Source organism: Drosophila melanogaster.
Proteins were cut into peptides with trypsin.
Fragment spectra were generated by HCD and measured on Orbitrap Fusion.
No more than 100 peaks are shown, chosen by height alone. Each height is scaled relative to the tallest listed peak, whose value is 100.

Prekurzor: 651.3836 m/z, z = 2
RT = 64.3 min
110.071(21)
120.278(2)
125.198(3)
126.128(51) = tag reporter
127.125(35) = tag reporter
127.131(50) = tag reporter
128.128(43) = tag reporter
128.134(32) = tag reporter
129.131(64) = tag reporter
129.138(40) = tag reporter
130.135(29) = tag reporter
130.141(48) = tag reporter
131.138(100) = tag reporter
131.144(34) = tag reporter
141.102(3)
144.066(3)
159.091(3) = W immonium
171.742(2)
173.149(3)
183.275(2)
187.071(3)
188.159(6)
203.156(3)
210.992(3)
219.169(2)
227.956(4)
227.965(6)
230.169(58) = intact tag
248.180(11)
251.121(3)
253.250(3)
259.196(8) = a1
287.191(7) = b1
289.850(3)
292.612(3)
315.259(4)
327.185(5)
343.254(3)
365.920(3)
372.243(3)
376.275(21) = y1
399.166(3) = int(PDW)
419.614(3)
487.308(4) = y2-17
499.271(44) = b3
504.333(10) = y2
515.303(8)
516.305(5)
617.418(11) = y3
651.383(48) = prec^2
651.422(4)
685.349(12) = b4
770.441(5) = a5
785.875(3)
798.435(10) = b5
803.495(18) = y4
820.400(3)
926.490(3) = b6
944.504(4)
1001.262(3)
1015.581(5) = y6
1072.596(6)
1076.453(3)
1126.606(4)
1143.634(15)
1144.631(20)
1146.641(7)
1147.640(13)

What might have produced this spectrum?
(tmt)-GPDWLQK(tmt) 0.99

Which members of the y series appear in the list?
y1, y2, y3, y4 and y6.

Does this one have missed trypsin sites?
None.